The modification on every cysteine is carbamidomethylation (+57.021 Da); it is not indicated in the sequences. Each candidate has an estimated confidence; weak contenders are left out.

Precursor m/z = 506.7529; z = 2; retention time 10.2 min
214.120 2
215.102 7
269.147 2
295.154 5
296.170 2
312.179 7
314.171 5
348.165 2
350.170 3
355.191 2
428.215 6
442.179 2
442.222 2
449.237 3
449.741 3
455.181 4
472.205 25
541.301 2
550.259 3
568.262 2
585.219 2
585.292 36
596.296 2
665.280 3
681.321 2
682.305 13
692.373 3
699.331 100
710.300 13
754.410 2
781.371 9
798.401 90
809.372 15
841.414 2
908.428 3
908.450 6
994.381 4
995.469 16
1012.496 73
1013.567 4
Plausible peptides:
1) DVVNLCHR: 99%
Formula: C41H69N15O13S; Monoisotopic mass: 1011.4920 Da; Precursor mass error: -0.7 ppm; Cleavages seen: 6 of 7; Protein's organism: Akkermansia muciniphila; Observed mass: 1011.491 Da
Labelled peaks:
214.120 2 int. VN
215.102 7 b2
269.147 2 none
295.154 5 y2-17
296.170 2 none
312.179 7 y2
314.171 5 b3
348.165 2 none
350.170 3 y5^2
355.191 2 none
428.215 6 b4
442.179 2 none
442.222 2 none
449.237 3 y7^2
449.741 3 none
455.181 4 y3-17
472.205 25 y3
541.301 2 b5
550.259 3 none
568.262 2 y4-17
585.219 2 none
585.292 36 y4
596.296 2 none
665.280 3 none
681.321 2 none
682.305 13 y5-17
692.373 3 none
699.331 100 y5
710.300 13 none
754.410 2 none
781.371 9 y6-17
798.401 90 y6
809.372 15 none
841.414 2 none
908.428 3 none
908.450 6 none
994.381 4 none
995.469 16 none
1012.496 73 parent
1013.567 4 none

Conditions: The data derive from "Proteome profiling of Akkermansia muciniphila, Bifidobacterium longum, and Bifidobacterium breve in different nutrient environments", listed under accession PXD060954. organism=Akkermansia muciniphila ATCC BAA-835. Sample details: strain: ATCC BAA-835; treatment: monoculture; medium: BHI base medium; material: cell pellet; time: 24 h. For digestion, trypsin was used. Recorded on timsTOF Pro.